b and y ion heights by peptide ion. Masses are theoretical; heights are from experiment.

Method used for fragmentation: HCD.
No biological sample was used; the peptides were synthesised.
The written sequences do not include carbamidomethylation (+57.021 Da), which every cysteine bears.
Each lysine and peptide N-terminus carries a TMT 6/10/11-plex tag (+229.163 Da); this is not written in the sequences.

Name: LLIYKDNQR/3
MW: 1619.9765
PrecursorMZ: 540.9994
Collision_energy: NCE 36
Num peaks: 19
175.119 35 y1
303.178 5 y2
343.254 32 b1
417.220 82 y3
445.256 2 y5^2
456.338 41 b2
526.788 10 y6^2
532.247 7 y4
545.375 28 b5^2
569.422 30 b3
583.330 15 y7^2
602.889 100 b6^2
639.872 36 y8^2
659.910 27 b7^2
723.940 27 b8^2
889.505 4 y5
1052.569 8 y6
1165.653 5 y7
1278.737 3 y8

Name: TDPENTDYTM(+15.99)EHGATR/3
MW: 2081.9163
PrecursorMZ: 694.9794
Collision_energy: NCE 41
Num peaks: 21
175.119 12 y1
271.146 14 y5^2
276.167 4 y2
331.218 7 b1
335.667 1 y6^2
347.204 4 y3
404.225 33 y4
409.185 2 y7^2
446.245 100 b2
459.709 2 y8^2
541.284 33 y5
543.298 16 b3
670.327 16 y6
672.340 44 b4
786.383 18 b5
817.362 3 y7
887.431 2 b6
918.410 4 y8
1002.458 28 b7
1081.473 2 y9
1165.521 2 b8

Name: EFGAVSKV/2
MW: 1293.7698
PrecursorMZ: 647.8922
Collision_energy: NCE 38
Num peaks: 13
359.213 100 b1
475.344 23 y2
506.281 38 b2
562.376 69 y3
563.303 23 b3
589.353 38 b7^2
634.340 62 b4
661.445 31 y4
732.482 15 y5
733.408 46 b5
789.503 38 y6
820.440 15 b6
936.572 54 y7

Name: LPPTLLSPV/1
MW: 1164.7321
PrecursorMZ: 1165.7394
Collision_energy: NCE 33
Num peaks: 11
215.139 5 y2
302.171 2 y3
343.254 51 b1
415.255 1 y4
440.307 13 b2
638.407 12 b4
726.440 2 y7
751.492 24 b5
823.492 100 y8
864.576 28 b6
951.608 28 b7

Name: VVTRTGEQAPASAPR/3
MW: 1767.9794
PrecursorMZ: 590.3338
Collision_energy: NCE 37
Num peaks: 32
172.108 2 y3^2
175.119 26 y1
272.172 16 y2
299.669 28 y6^2
329.239 19 b1
335.188 3 y7^2
343.232 12 b4^2
393.755 2 b5^2
422.266 2 b6^2
428.307 12 b2
430.241 12 y4
486.787 34 b7^2
501.278 11 y5
529.355 8 b3
550.817 28 b8^2
586.335 51 b9^2
598.331 100 y6
620.823 2 y12^2
634.862 8 b10^2
669.368 26 y7
670.380 37 b11^2
671.347 9 y13^2
713.896 59 b12^2
720.881 30 y14^2
749.415 50 b13^2
797.426 24 y8
797.941 10 b14^2
926.469 1 y9
983.490 5 y10
1084.538 6 y11
1171.663 2 b9
1341.687 1 y13